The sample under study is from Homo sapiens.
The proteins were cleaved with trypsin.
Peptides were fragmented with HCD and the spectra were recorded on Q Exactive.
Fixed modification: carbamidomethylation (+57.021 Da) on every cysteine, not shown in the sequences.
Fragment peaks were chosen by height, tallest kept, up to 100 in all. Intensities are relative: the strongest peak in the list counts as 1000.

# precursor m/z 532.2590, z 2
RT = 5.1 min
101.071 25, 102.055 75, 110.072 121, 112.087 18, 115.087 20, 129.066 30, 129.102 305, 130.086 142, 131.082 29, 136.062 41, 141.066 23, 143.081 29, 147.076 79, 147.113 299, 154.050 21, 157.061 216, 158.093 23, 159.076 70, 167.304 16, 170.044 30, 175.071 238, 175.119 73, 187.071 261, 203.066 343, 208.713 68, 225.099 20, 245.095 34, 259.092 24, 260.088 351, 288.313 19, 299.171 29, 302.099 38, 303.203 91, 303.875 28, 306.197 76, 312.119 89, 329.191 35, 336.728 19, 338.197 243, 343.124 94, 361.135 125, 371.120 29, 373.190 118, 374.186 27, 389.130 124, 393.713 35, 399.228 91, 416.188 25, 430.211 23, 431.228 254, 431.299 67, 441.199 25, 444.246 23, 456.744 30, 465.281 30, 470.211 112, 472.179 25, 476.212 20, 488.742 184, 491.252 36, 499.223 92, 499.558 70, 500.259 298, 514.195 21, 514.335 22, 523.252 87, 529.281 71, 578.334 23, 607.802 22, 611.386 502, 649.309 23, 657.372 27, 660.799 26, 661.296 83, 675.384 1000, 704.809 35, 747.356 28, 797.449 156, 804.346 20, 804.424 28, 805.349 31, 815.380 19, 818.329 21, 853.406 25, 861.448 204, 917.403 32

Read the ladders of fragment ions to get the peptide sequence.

The precursor, m/z 532.2590 with charge state 2+, has neutral mass 1062.503 Da.

The y ladder begins at 19.018 (water plus a proton) and is read from the C-terminus:
y1 147.113: +128.095 = K
y(n) 303.203: +156.090 = a gap that may be R, or G + V (this step gives no order)
y(n) 431.299: +128.096 = K
y(n) 578.334: +147.035 = M(+15.99)
y(n) 675.384: +97.050 = P
y(n) 804.424: +129.040 = E
y(n) 861.448: +57.024 = G
What remains between the final y ion and the whole peptide (MH+)? 202.06 = a gap that may be A + M, or D + S (this step gives no order)

In the b series, reading runs from the N-terminus and begins at a proton (1.007):
b2 203.066: +202.059 = a gap that may be A + M, or D + S (this step gives no order)
b3 260.088: +57.022 = G
b4 389.130: +129.042 = E
b(n) 818.329: +429.199 = residues not identified by this step
b(n) 917.403: +99.074 = V
Step from the last b ion to MH+ less water: 128.10 = K

b 818.329 plus y 303.203 differs from the neutral mass plus two protons by 57.01 = G

These singly charged ions give only part of the sequence: [202.059 Da]GEPM(+15.99)KGVK.

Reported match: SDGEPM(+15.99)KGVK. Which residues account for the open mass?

202.059 Da is SD, whose residues add up to 202.059.
The whole peptide comes to 1062.502 Da, against 1062.503 measured.

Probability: 0.99
Peaks accounted for: y6 = 675.384, y6-CH4SO = 611.386, b3 = 260.088, b2 = 203.066, y1-H2O = 129.102, y1 = 147.113, p-CH4SO++ = 500.259, int. GE = 187.071, y8++ = 431.228, y6++ = 338.197, a2 = 175.071, y8 = 861.448, y9++ = 488.742, y8-CH4SO = 797.449, y1-NH3 = 130.086, a4 = 361.135, b4 = 389.130, int. PM(+15.99)K = 373.190, y8-CH4SO++ = 399.228, y3 = 303.203, p-H2O++ = 523.252, y6-CH4SO++ = 306.197, immonium E = 102.055, int. PM(+15.99)KGV = 529.281, int. GE-CO = 159.076, y4 = 431.299, int. DGE = 302.099, y7-H2O++ = 393.713, int. PM(+15.99) = 245.095, b9 = 917.403, y9-CH4SO++ = 456.744, b4-H2O = 371.120, y7 = 804.424, b9-CH4SO = 853.406, y5 = 578.334, int. PM(+15.99)KG = 430.211, y5-CH4SO = 514.335, b8 = 818.329